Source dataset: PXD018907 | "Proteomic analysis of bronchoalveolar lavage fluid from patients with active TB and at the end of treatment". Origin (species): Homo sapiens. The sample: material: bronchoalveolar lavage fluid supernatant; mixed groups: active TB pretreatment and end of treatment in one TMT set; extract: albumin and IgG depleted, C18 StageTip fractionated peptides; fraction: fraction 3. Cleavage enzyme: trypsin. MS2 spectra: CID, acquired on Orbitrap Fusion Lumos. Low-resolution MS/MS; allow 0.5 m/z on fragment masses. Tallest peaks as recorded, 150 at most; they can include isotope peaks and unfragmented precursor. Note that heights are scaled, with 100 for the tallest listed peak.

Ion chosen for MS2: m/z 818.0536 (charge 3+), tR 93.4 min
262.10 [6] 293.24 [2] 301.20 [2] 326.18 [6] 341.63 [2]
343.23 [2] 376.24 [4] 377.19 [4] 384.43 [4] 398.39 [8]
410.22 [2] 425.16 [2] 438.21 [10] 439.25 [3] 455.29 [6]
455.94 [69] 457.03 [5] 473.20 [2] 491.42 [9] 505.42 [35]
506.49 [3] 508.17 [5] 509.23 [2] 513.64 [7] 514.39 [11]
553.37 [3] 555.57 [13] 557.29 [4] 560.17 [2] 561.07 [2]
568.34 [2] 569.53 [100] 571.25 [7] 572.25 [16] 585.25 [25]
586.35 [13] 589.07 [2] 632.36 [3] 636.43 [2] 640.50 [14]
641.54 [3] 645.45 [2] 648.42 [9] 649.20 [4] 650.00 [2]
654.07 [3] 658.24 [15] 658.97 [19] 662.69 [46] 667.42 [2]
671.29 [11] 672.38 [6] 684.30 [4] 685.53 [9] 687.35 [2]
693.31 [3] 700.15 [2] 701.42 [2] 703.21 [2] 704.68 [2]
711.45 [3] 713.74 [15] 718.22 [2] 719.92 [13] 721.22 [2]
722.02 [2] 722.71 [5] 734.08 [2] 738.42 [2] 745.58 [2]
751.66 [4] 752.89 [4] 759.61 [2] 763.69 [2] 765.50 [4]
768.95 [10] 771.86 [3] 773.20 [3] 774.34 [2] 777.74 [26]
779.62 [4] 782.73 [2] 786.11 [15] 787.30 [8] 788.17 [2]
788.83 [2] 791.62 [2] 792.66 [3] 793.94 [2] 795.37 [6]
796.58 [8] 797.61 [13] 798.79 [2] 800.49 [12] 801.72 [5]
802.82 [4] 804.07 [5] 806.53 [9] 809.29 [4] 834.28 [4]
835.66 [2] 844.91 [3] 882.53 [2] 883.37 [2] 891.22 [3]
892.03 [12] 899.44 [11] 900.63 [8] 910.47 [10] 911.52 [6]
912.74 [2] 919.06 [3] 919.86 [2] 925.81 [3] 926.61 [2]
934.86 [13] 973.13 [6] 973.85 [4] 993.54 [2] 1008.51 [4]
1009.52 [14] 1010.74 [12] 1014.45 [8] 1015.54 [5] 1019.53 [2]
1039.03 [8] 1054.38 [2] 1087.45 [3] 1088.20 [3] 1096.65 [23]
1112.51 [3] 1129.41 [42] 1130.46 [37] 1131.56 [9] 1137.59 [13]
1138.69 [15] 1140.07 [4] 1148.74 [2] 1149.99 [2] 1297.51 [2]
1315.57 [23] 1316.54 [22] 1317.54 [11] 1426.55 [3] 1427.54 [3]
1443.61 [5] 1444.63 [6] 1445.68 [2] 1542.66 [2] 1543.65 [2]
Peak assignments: 262.10 is y2 +SR | 377.19 is y3 +D | 508.17 is y4 +M | 671.29 is y5 +Y | 899.44 is y7 +LD | 1014.45 is y8 +D | 1129.41 is y9 +N[Deamidated] | 1315.57 is y10 +W | 658.24 is y10²⁺ | 1443.61 is y11 +Q | 1542.66 is y12 +V | 771.86 is y12²⁺ | 934.86 is y15²⁺ +PLD | 301.20 is b1 +[TMT6plex]-A | 438.21 is b2 +H | 585.25 is b3 +F | 795.37 is b5 +PL | 910.47 is b6 +D | 455.94 is b6²⁺ | 1009.52 is b7 +V | 505.42 is b7²⁺ | 1137.59 is b8 +Q | 569.53 is b8²⁺ | 662.69 is b9²⁺ +W | 719.92 is b10²⁺ +N[Deamidated] | 777.74 is b11²⁺ +D | 973.13 is b14²⁺ +LDY | 410.22 is a2 | 557.29 is a3 | 713.74 is y11-NH3²⁺ or y11-H2O²⁺ | 439.25 is b2+i | 509.23 is y4+i | 586.35 is b3+i | 672.38 is y5+i | 911.52 is b6+i | 1015.54 is y8+i | 1130.46 is y9+i | 1316.54 is y10+i | 1543.65 is y12+i
Possible sequences:
  [TMT6plex]-AHFPLDVQWN[Deamidated]DLDYMDSR, 0.98
Formula: C107[13C]4H159N26[15N]O34S
Theoretical neutral mass: 2451.1368 Da
Precursor mass error: +0.9 ppm
Explained intensity: 55%
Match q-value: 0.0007
Species: Homo sapiens
Precursor neutral mass: 2451.139 Da
Order not shown by the fragments: P4-L5, L12-D13, S17-R18